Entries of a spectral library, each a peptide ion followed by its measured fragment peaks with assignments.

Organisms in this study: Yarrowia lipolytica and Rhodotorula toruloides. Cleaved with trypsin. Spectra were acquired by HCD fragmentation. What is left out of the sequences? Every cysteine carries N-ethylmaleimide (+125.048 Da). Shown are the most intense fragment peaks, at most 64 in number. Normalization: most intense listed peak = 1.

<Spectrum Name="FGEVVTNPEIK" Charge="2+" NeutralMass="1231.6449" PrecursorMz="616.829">
<mz_array>110.072 120.081 129.103 130.087 136.076 147.113 158.093 175.120 177.103 178.326 183.113 187.073 201.125 205.098 215.141 219.151 226.119 227.103 228.136 229.120 257.141 259.143 260.198 262.141 285.136 306.146 334.142 340.188 366.194 367.200 372.226 384.205 385.210 405.217 433.212 486.295 490.199 504.284 523.799 535.266 573.377 593.783 599.356 600.339 607.286 612.315 613.330 619.244 620.239 654.347 701.389 734.265 735.273 746.360 800.458 847.360 848.360 899.527 946.425 947.429 989.441 1028.573 1085.592 1094.499</mz_array>
<intensity_array>0.545 0.479 0.176 0.101 0.069 0.160 0.049 0.195 0.117 0.058 0.056 0.063 0.082 0.393 0.062 0.045 0.054 0.068 0.094 0.089 0.295 0.083 0.108 0.077 0.381 0.068 0.517 0.063 0.061 0.070 0.051 0.054 0.071 0.147 0.241 0.312 0.060 0.050 0.040 0.054 0.504 0.206 0.196 0.151 0.085 0.057 0.052 0.101 0.039 0.047 0.625 0.055 0.075 0.059 1.000 0.075 0.155 0.436 0.164 0.491 0.061 0.093 0.252 0.449</intensity_array>
<ann>"" "Imm-F" "y1-H2O+" "y1-NH3+" "" "y1+" "" "" "a2+" "" "int VT-H2O" "int GE" "int VT" "b2+" "" "" "" "int PE" "" "int EV" "" "" "y2+" "" "" "a3+" "b3+" "int PEI" "" "" "" "" "int GEVV" "a4+" "b4+" "y4+" "" "" "" "" "" "" "" "y5+" "" "" "" "" "" "" "y6+" "" "" "" "y7+" "" "" "y8+" "" "" "" "y9+" "y10+" ""</ann>
</Spectrum>
Confidence: 99%

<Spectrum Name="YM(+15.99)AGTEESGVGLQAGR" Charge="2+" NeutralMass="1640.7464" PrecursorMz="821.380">
<mz_array>127.489 136.075 138.744 140.064 142.021 147.957 147.970 159.332 175.118 178.323 214.123 219.079 219.112 230.080 232.140 247.107 251.594 294.080 301.150 303.177 310.645 311.105 318.145 359.140 382.143 431.237 439.162 522.201 540.213 544.319 587.253 601.342 651.249 700.407 734.305 739.850 757.432 776.347 780.382 789.382 798.289 803.387 812.373 844.463 955.499 973.505 1084.537 1102.547 1203.595 1242.602 1260.615 1261.599 1313.639 1331.653 1622.933</mz_array>
<intensity_array>0.017 0.224 0.020 0.026 0.018 0.048 0.031 0.023 0.048 0.132 0.024 0.054 0.108 0.586 0.078 0.129 0.022 0.035 0.022 0.130 0.025 0.430 0.050 0.022 0.144 0.128 0.037 0.067 0.032 0.036 0.035 0.326 0.041 0.066 0.043 0.042 0.218 0.045 0.041 0.282 0.045 0.043 0.133 0.419 0.052 0.401 0.037 0.367 0.246 0.056 0.509 0.033 0.139 1.000 0.030</intensity_array>
<ann>"" "Imm-Y" "" "" "" "" "" "" "y1+" "" "" "int M(+15.99)A" "" "" "y2+" "b2-CH4SO+" "" "" "int SGVG" "y3+" "" "b2+" "b3-CH4SO+" "" "b3+" "y4+" "b4+" "b5-H2O+" "b5+" "y5+" "" "y6+" "b6-H2O+" "y7+" "" "y15++" "y8+" "" "" "parent-CH4SO++" "b7+" "" "parent-H2O++" "y9+" "y10-H2O+" "y10+" "y11-H2O+" "y11+" "y12+" "y13-H2O+" "y13+" "" "y14-H2O+" "y14+" ""</ann>
</Spectrum>
Confidence: 99%

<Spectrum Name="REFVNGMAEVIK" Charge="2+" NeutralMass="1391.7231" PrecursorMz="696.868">
<mz_array>114.938 114.946 120.080 126.056 129.101 130.085 135.400 136.132 138.522 147.111 157.108 178.317 180.195 191.483 201.085 241.127 242.185 260.196 283.142 284.146 293.212 311.138 359.264 444.210 453.218 488.306 503.742 517.739 532.285 559.344 567.272 646.332 687.865 688.356 703.353 775.469 806.397 810.884 817.355 834.392 877.430 905.430 989.440 1006.477 1017.440 1034.473 1105.548 1116.524 1133.541 1218.632 1236.645 1246.627 1264.645</mz_array>
<intensity_array>0.029 0.019 0.033 0.014 0.155 0.143 0.014 0.014 0.015 0.353 0.020 0.062 0.019 0.017 0.078 0.027 0.037 0.299 0.021 0.024 0.020 0.023 0.102 0.028 0.132 0.031 0.036 0.117 0.038 0.026 0.045 0.019 0.036 0.135 0.140 0.026 0.043 0.020 0.023 0.239 0.043 0.232 0.029 0.147 0.059 1.000 0.193 0.022 0.720 0.164 0.026 0.336 0.025</intensity_array>
<ann>"" "" "Imm-F" "" "y1-H2O+" "y1-NH3+" "" "" "" "y1+" "" "" "" "" "int AE" "" "y2-H2O+" "y2+" "" "" "" "" "y3+" "b8-H2O++" "b8++" "y4+" "" "b9++" "b4+" "y5+" "b10++" "b5+" "parent-H2O++" "parent-NH3++" "b6+" "" "a7+" "" "b7-NH3+" "b7+" "a8+" "b8+" "" "a9+" "b9-NH3+" "b9+" "a10+" "b10-NH3+" "b10+" "y11-H2O+" "y11+" "b11+" ""</ann>
</Spectrum>
Confidence: 99%

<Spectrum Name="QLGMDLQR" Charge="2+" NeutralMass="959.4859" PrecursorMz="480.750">
<mz_array>110.071 113.070 116.070 129.065 141.065 158.091 161.073 169.133 171.076 175.118 178.320 189.069 196.144 197.128 201.124 214.154 224.139 225.123 242.149 247.073 254.150 269.124 281.160 282.144 286.150 299.170 303.177 304.096 331.668 337.186 381.222 384.205 399.237 412.201 413.186 416.261 417.180 462.739 463.233 471.745 513.279 514.265 527.228 528.212 531.289 640.315 662.329 701.341 702.328 719.350 768.372 832.433 842.431</mz_array>
<intensity_array>0.014 0.072 0.010 0.039 0.024 0.014 0.068 0.024 0.012 0.169 0.034 0.033 0.267 0.254 0.011 0.224 0.107 0.118 0.069 0.018 0.018 0.014 0.018 0.024 0.055 0.013 0.123 0.081 0.032 0.119 0.010 0.012 0.015 0.015 0.014 0.329 0.011 0.038 0.022 0.901 0.024 0.043 0.098 0.037 0.550 0.023 0.108 0.011 0.020 1.000 0.011 0.092 0.019</intensity_array>
<ann>"" "" "" "" "" "y1-NH3+" "int GM-CO" "" "" "y1+" "" "int GM" "" "" "" "a2+" "b2-H2O+" "b2-NH3+" "b2+" "int MD" "" "" "b3-H2O+" "b3-NH3+" "y2-NH3+" "b3+" "y2+" "int GMD" "y5++" "" "" "" "y3-NH3+" "b4-H2O+" "b4-NH3+" "y3+" "int LGMD" "" "" "parent-H2O++" "y4-H2O+" "y4-NH3+" "b5-H2O+" "b5-NH3+" "y4+" "b6-H2O+" "y5+" "y6-H2O+" "y6-NH3+" "y6+" "b7-H2O+" "y7+" ""</ann>
</Spectrum>
Confidence: 99%

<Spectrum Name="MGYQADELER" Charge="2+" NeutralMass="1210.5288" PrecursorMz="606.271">
<mz_array>110.071 118.086 120.080 136.075 145.096 173.092 175.118 178.312 178.329 181.097 189.069 193.096 203.468 215.138 224.351 235.144 261.156 263.138 292.127 293.111 294.155 304.161 326.171 341.067 343.030 344.183 349.147 352.133 369.157 386.799 392.181 408.196 417.243 421.704 430.132 444.667 479.272 490.239 505.277 505.776 507.267 512.242 546.285 561.306 578.339 588.319 589.309 612.121 661.315 671.399 691.345 697.954 732.352 777.365 778.379 786.393 833.311 834.327 843.385 860.412 1023.469 1038.523 1063.467 1080.495</mz_array>
<intensity_array>0.062 0.077 0.125 0.417 0.059 0.048 0.096 0.082 0.067 0.061 0.086 0.071 0.040 1.000 0.041 0.122 0.050 0.147 0.060 0.056 0.102 0.046 0.080 0.039 0.045 0.070 0.053 0.102 0.070 0.045 0.102 0.045 0.065 0.074 0.047 0.043 0.071 0.046 0.113 0.559 0.283 0.075 0.108 0.069 0.183 0.104 0.094 0.043 0.257 0.044 0.050 0.043 0.633 0.102 0.140 0.057 0.051 0.059 0.165 0.370 0.103 0.047 0.062 0.298</intensity_array>
<ann>"" "" "" "Imm-Y" "" "" "y1+" "" "" "" "b2+" "" "" "" "" "" "" "" "" "" "" "y2+" "" "" "" "" "" "b3+" "" "" "" "" "y3+" "y7-H2O++" "" "" "" "" "" "" "" "y8++" "y4+" "" "" "" "" "" "y5+" "" "" "" "y6+" "" "" "" "" "" "y7-NH3+" "y7+" "y8+" "" "y9-NH3+" "y9+"</ann>
</Spectrum>
Confidence: 99%